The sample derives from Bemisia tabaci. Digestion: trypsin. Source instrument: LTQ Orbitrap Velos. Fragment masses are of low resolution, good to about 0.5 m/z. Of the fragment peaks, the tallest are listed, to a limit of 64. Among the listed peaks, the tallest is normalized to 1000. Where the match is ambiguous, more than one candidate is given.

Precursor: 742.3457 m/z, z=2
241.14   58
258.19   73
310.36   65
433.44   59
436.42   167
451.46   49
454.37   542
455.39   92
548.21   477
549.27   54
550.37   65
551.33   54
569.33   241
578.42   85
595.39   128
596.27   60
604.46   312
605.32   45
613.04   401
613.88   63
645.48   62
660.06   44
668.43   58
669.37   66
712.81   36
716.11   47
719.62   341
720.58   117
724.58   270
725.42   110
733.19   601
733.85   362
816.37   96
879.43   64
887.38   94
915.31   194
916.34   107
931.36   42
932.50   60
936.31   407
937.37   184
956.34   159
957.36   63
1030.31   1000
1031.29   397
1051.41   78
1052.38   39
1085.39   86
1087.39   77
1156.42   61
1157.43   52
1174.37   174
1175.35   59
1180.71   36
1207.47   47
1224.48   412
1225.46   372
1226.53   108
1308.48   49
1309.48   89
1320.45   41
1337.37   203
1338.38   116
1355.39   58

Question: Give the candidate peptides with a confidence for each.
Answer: FERDGPNVDGSYK (confidence 0.99)

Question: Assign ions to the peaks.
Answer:
y4: 454.37
y5: 569.33
y8: 879.43
y9: 936.31
y10: 1051.41
y11: 1207.47
y11^2: 604.46
b4: 548.21
b7: 816.37
b8: 915.31
b9: 1030.31
b10: 1087.39
b11: 1174.37
b12: 1337.37
y11-H2O^2: 595.39
b11-H2O: 1156.42
b12-NH3: 1320.45
a8: 887.38
a12: 1309.48
precursor-H2O^2: 733.19
y4 iso1: 455.39
b4 iso1: 549.27
b8 iso1: 916.34
y9 iso1: 937.37
b9 iso1: 1031.29
y10 iso1: 1052.38
b11 iso1: 1175.35
b12 iso1: 1338.38

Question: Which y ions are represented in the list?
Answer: y4, y5, y8, y9, y10 and y11.

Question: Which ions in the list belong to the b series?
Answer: b4, b7, b8, b9, b10, b11 and b12.

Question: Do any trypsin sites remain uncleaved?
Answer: 1 missed, following R3.